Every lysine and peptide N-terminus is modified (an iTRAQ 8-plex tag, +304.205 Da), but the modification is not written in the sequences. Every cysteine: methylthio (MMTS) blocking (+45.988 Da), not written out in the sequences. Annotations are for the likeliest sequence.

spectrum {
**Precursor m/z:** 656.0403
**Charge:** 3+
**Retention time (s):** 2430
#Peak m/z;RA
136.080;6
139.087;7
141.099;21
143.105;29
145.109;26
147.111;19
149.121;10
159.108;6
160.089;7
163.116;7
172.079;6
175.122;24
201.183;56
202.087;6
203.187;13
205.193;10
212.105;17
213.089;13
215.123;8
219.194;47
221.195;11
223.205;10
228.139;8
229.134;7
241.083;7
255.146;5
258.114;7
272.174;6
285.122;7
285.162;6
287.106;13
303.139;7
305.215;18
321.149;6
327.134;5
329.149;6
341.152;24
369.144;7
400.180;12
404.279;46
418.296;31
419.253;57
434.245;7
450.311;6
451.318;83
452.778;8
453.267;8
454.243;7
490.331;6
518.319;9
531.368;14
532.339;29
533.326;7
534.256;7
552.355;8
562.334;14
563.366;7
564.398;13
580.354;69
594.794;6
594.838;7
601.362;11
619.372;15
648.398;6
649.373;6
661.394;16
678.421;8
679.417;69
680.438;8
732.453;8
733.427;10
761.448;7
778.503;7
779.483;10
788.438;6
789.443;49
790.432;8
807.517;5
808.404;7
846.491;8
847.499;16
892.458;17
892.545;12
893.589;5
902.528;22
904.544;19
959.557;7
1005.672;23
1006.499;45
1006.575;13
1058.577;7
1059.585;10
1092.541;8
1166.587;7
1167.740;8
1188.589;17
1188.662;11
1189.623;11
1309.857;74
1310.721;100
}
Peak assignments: cleaved tag (305.22) | b1+ (404.28) | y1+ (451.32) | b2+ (532.34) | y2+ (580.35) | b3+ (661.39) | y3+ (679.42) | a4+ (761.45) | y4+ (778.50) | b4+ (789.44) | b5+ (902.53) | b6+ (959.56)
Proposed peptide: VQEQLGNDVVEK (0.99)
PTMs: only the fixed ones; Monoisotopic mass: 1965.0992 Da; Cleavages seen: 10 of 11; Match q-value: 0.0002; Protein: Phosphomannomutase 2 (PMM2, O15305); Location: 52-63; Protein's organism: Homo sapiens; Observed mass: 1965.099 Da

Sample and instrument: Species of origin: Homo sapiens. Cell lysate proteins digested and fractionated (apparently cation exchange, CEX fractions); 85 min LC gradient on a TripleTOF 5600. Experimental condition: strain: Calu-3; material: cells. Digestion protease: trypsin. Which instrument? TripleTOF 5600.